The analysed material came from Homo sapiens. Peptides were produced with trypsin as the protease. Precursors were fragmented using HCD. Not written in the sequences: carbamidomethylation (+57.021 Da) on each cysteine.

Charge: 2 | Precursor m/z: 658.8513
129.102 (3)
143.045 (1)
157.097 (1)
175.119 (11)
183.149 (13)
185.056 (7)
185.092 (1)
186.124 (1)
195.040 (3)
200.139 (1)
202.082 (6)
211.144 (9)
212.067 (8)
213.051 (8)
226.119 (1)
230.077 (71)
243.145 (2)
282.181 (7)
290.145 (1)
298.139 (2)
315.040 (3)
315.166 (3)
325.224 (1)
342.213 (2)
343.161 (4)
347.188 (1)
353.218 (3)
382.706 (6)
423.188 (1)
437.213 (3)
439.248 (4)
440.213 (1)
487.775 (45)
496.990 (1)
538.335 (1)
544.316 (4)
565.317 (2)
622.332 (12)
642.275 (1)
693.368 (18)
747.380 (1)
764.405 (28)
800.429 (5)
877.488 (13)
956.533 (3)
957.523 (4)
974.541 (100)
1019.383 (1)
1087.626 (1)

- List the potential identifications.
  {"DNIPLAAGKFDR": "secure, 99%"}

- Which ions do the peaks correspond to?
  175.119 -> y1 | 183.149 -> int. IP-CO | 186.124 -> int. GK | 202.082 -> a2 | 211.144 -> int. IP | 212.067 -> b2-H2O | 213.051 -> b2-NH3 | 230.077 -> b2 | 282.181 -> int. PLA | 290.145 -> y2 | 315.166 -> a3 | 343.161 -> b3 | 347.188 -> y6²⁺ | 353.218 -> int. PLAA | 382.706 -> y7²⁺ | 423.188 -> b4-NH3 | 437.213 -> y3 | 439.248 -> y8²⁺ | 440.213 -> b4 | 487.775 -> y9²⁺ | 538.335 -> int. PLAAGK | 544.316 -> y10²⁺ | 622.332 -> y5 | 693.368 -> y6 | 747.380 -> y7-NH3 | 764.405 -> y7 | 877.488 -> y8 | 956.533 -> y9-H2O | 957.523 -> y9-NH3 | 974.541 -> y9 | 1087.626 -> y10